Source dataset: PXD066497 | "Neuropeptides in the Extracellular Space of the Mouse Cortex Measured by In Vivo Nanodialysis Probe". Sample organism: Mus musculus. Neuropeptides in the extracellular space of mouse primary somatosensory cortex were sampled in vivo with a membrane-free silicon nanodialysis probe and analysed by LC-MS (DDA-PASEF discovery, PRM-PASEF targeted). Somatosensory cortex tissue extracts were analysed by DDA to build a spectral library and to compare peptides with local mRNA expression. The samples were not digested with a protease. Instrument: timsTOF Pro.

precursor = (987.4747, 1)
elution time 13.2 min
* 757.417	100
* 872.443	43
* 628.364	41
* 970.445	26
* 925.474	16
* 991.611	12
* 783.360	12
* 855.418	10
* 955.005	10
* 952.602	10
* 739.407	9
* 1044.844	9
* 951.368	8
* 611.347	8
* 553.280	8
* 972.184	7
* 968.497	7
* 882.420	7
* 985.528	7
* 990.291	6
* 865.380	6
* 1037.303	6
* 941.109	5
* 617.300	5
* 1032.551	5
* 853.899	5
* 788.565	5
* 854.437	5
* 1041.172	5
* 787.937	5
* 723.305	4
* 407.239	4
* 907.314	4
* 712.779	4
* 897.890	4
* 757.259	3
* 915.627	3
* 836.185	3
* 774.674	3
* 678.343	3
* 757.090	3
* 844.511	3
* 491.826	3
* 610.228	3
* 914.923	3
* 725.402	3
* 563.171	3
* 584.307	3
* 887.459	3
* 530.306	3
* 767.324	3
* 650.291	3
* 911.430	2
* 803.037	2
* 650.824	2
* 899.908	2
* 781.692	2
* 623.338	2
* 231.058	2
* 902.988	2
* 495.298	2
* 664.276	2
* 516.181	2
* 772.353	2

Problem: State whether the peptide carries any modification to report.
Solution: No modification to report.

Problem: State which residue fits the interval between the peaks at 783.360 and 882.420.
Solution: The gap comes to 99.060. The residue that fits is valine (V), residue mass 99.068.

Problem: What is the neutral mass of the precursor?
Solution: Using (m/z − 1.00728) × 1, the mass is 986.467 Da.

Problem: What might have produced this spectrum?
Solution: DDEPLGRVS (prob. 98%)

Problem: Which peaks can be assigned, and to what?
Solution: {"b(2)": 231.058, "y(6)-NH3": 611.347, "y(7)-H2O": 739.407, "y(7)": 757.417, "b(7)": 783.360, "y(8)-H2O": 854.437, "y(8)-NH3": 855.418, "y(8)": 872.443, "b(8)": 882.420, "prec-NH3": 970.445}

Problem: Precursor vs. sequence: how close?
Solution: Against the calculated m/z of 987.4742, the error is +0.5 ppm.

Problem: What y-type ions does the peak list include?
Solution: y7 and y8.